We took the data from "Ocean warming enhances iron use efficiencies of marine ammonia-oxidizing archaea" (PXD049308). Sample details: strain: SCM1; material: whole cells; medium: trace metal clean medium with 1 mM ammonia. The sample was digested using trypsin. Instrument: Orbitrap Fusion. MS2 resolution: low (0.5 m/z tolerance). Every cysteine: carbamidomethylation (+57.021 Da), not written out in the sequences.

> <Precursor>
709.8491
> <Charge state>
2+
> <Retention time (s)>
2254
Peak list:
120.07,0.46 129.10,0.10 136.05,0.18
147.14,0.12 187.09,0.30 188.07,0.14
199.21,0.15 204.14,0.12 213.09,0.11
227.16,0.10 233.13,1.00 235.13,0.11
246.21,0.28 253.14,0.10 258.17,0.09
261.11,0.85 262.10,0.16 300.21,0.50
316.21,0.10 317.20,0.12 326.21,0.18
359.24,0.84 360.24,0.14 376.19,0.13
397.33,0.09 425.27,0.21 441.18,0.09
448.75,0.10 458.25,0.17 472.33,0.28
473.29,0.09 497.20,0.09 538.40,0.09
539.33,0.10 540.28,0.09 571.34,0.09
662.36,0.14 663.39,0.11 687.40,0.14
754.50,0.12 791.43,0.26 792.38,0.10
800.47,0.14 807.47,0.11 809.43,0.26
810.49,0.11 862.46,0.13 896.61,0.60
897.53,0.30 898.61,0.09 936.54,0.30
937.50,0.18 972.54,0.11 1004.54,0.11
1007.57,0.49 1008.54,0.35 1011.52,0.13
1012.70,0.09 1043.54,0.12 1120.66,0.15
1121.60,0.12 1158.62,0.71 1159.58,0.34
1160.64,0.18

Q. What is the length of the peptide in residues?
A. Length: 12 residues.

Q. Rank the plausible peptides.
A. MEFDPDLVIPDK
Assignment confidence: 99%

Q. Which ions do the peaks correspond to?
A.
mz,ion
233.13,a2+
261.11,b2+
359.24,y3+
1158.62,y10+
896.61,y8+
120.07,imm. F
1159.58,y10+ iso1
897.53,y8+ iso1
472.33,y4+
360.24,y3+ iso1
1011.52,y9+
147.14,y1+
129.10,y1-H2O+
448.75,y8++
1012.70,y9+ iso1
571.34,y5+
473.29,y4+ iso1

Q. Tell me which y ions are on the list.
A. y1, y3, y4, y5, y8, y9 and y10.